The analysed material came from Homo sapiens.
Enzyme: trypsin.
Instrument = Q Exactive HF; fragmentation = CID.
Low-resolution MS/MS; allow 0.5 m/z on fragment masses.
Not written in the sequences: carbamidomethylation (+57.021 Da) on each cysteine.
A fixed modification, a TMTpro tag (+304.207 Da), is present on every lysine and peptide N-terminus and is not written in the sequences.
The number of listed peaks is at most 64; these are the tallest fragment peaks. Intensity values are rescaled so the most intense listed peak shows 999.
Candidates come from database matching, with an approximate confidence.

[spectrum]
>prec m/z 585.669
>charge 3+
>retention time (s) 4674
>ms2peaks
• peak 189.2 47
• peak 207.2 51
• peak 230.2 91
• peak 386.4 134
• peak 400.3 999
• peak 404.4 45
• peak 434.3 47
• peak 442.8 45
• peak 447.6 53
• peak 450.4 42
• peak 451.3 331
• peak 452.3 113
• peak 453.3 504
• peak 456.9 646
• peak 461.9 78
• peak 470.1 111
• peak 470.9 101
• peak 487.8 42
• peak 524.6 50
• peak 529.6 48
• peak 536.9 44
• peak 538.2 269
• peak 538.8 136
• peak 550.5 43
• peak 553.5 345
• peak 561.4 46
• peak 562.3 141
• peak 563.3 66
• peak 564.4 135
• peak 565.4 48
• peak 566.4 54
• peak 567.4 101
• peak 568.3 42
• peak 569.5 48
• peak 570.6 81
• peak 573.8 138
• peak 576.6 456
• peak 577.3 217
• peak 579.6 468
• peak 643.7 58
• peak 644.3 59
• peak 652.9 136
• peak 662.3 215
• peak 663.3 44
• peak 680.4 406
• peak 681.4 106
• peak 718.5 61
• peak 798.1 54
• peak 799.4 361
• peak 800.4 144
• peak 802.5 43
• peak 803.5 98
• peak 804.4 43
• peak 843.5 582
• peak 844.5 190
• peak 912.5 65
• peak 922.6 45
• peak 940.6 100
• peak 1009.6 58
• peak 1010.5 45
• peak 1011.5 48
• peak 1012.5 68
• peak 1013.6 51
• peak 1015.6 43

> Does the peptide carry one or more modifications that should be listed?
None.

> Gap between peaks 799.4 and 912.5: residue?
Subtraction gives 113.1, which matches the residue mass of leucine or isoleucine (L/I) (113.1).

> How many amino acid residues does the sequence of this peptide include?
Its length is 9 residues.

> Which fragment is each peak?
b4++ = 400.3 | y1+ = 451.3 | y1+ 13C = 452.3 | b5++ = 456.9 | b6++ = 538.2 | y2-H2O+ = 561.4 | y2-NH3+ = 562.3 | y2-NH3+ 13C = 563.3 | p-H2O+++ = 579.6 | b8++ = 652.9 | b3+ = 662.3 | y3+ = 680.4 | y3+ 13C = 681.4 | b4+ = 799.4 | b4+ 13C = 800.4 | y4+ = 843.5 | y4+ 13C = 844.5 | b5+ = 912.5

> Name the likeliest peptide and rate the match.
EIDHIYTQK, 99%